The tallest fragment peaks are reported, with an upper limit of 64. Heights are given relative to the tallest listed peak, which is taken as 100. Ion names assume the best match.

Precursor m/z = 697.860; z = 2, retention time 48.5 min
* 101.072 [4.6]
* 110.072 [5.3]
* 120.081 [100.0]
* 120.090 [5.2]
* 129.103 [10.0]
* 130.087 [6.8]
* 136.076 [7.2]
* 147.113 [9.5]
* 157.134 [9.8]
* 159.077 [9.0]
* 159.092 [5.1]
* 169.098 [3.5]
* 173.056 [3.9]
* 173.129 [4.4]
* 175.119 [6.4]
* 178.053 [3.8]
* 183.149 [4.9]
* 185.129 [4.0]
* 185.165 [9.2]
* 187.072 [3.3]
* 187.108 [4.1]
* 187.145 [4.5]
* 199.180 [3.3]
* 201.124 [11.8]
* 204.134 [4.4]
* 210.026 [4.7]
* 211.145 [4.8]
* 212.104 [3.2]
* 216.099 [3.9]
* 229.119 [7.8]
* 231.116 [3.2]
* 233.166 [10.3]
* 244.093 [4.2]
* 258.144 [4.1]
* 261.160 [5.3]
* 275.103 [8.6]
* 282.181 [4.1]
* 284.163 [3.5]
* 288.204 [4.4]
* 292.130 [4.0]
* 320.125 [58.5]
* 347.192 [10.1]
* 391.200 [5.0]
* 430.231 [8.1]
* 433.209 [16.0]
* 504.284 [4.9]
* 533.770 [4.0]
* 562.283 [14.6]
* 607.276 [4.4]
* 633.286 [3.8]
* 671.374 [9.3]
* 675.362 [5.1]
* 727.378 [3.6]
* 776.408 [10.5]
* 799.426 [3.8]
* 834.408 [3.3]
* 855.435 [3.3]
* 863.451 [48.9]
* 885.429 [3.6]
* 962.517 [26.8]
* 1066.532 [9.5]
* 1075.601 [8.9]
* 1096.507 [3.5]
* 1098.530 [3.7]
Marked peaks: 101.072 -> immonium Q, 120.081 -> immonium F, 129.103 -> y(1)-H2O, 130.087 -> y(1)-NH3, 147.113 -> y(1), 169.098 -> VS-H2O internal, 173.056 -> b(2), 173.129 -> LS-CO internal, 187.108 -> VS internal, 201.124 -> LS internal, 216.099 -> SQ internal, 233.166 -> FL-CO internal, 258.144 -> y(2)-H2O, 261.160 -> FL internal, 292.130 -> a(3), 320.125 -> b(3), 347.192 -> y(3), 430.231 -> TLSQ internal, 433.209 -> b(4), 562.283 -> y(5), 675.362 -> y(6), 863.451 -> y(8), 962.517 -> y(9), 1075.601 -> y(10)
Peptide: N[+0.9840]GFLVSTLSQAEK (confidence 98%)
PTMs: deamidation on N1 | Monoisotopic mass: 1393.7089 Da | Observed mass: 1393.705 Da | Order not shown by the fragments: N1-G2, S6-T7, S9-Q10, A11-E12

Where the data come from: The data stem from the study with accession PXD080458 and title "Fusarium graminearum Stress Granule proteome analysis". The sample originates from Fusarium graminearum. Recorded for this sample: extract: stress granule-enriched fraction. Protein digestion was performed with trypsin. Spectrometer: Q Exactive.